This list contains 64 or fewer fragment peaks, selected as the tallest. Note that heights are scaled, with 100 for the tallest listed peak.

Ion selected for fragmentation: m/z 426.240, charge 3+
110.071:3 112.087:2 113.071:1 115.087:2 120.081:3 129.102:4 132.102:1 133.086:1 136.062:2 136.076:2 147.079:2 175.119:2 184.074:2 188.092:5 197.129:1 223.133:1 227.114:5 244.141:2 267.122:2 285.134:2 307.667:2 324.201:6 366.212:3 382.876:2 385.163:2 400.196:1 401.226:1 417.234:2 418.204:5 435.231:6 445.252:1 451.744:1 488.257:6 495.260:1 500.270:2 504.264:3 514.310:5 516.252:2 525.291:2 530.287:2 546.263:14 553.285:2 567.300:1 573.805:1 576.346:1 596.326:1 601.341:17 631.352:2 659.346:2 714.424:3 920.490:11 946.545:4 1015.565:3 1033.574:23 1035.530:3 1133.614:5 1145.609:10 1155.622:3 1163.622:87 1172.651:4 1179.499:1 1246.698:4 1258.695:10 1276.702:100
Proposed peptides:
#1 SRSSQLSSRRL (99%)
Mods: none; Theoretical neutral mass: 1275.7007 Da; Explained intensity: 50%; Cleavages seen: 7 of 10; From protein: Inner centromere protein (INCENP, Q9NQS7); Organism: Homo sapiens; Measured neutral mass: 1275.698 Da; Residues whose order the peaks leave open: S1-R2, S7-R9
Fragment matches: [(112.087, "immonium R-NH3"), (132.102, "y(1)"), (227.114, "b(2)-NH3"), (244.141, "b(2)"), (400.196, "b(4)-H2O"), (418.204, "b(4)"), (495.260, "b(9) 2+"), (514.310, "y(4)-NH3"), (546.263, "b(5)"), (601.341, "y(5)-NH3"), (631.352, "a(6)"), (659.346, "b(6)"), (714.424, "y(6)-NH3"), (946.545, "y(8)"), (1015.565, "y(9)-H2O"), (1033.574, "y(9)"), (1145.609, "b(10)"), (1172.651, "y(10)-NH3"), (1276.702, "precursor")]

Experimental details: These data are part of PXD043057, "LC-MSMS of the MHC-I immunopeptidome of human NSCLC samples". Biological source: Homo sapiens. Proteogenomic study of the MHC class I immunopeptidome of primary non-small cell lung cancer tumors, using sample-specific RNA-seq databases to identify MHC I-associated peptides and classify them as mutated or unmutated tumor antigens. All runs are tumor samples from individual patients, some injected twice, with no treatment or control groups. The sample: material: lung tumor tissue; clinical group: non-small cell lung carcinoma; extract: MHC class I immunoprecipitation (W6/32), eluted peptides. The samples were not digested with a protease. Recorded on orbitrap.